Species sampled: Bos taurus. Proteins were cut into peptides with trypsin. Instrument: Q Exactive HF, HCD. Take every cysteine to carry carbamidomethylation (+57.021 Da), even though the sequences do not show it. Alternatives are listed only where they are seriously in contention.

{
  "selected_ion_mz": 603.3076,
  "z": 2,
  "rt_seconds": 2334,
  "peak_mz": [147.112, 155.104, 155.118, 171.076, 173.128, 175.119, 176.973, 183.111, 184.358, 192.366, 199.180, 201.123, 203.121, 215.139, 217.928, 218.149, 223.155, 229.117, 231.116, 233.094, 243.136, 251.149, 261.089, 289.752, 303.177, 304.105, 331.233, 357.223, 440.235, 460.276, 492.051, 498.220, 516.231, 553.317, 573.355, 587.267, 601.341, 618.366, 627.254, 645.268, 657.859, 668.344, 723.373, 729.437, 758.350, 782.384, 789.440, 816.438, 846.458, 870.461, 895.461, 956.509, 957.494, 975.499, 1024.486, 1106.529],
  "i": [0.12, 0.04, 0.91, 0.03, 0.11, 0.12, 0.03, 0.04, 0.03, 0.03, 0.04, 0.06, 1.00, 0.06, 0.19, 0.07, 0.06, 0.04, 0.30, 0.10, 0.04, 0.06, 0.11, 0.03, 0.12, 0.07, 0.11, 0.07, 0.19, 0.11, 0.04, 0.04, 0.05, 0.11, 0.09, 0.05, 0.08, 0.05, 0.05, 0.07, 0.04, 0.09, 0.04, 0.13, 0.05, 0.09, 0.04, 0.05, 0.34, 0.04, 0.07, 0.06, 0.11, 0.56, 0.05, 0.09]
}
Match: VMEGSELELAK
Match probability: 99%
Modified residues: none | Elemental formula: C51H88N12O19S | Calculated monoisotopic mass: 1204.6009 Da | Intensity explained: 47% | Bond coverage: 9 of 10 | Source protein: Nuclear mitotic apparatus protein 1 (NUMA1, A0ABI0P0E9) | Position in protein: 87-97 | Measured neutral mass: 1204.601 Da | Stretches of unproven order: S5-E6
Fragment annotation: 147.112 is y1, 201.123 is y2-NH3, 203.121 is a2, 218.149 is y2, 231.116 is b2, 233.094 is internal ME-CO, 261.089 is internal ME, 331.233 is y3, 460.276 is y4, 573.355 is y5, 789.440 is y7, 846.458 is y8, 957.494 is y9-H2O, 975.499 is y9, 1106.529 is y10